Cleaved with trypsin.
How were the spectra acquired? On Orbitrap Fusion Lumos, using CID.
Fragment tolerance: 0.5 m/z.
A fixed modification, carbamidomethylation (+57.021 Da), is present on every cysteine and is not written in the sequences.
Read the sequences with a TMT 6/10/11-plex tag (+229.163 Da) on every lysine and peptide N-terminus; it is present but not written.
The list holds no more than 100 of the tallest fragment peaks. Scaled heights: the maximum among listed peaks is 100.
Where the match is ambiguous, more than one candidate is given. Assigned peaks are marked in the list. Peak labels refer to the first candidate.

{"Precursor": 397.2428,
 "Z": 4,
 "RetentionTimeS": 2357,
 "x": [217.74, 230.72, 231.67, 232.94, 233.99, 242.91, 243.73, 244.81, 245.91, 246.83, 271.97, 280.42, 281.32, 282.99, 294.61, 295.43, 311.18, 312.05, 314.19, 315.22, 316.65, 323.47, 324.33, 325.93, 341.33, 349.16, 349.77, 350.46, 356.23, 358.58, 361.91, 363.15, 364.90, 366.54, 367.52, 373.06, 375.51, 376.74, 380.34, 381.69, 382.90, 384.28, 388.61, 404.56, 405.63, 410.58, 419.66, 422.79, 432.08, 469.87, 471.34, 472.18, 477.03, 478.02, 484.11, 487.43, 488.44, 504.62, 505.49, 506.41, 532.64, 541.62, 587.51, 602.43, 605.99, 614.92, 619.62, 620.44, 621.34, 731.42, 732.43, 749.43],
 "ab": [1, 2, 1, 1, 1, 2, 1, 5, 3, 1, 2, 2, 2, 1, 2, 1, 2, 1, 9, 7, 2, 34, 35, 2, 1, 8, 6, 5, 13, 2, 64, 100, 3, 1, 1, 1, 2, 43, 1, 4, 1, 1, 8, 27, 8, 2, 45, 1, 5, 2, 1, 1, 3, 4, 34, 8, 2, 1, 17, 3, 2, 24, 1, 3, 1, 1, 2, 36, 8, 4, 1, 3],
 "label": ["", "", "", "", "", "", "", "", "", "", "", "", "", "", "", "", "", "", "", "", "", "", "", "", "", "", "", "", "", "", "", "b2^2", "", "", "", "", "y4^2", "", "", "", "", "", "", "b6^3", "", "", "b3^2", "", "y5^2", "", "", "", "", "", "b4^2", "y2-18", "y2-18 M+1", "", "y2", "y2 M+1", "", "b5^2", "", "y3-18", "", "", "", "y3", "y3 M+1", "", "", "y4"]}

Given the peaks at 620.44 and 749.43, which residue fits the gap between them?
A gap of 128.99 fits glutamate (E), residue mass 129.04.

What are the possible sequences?
KHIEDEK (0.99)

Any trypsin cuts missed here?
1: after K1.

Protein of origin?
Branched-chain alpha-ketoacid dehydrogenase kinase (BCKDK, O14874), residues 178 to 184.

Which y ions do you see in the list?
y2, y3, y4 and y5.

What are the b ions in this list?
b2, b3, b4, b5 and b6.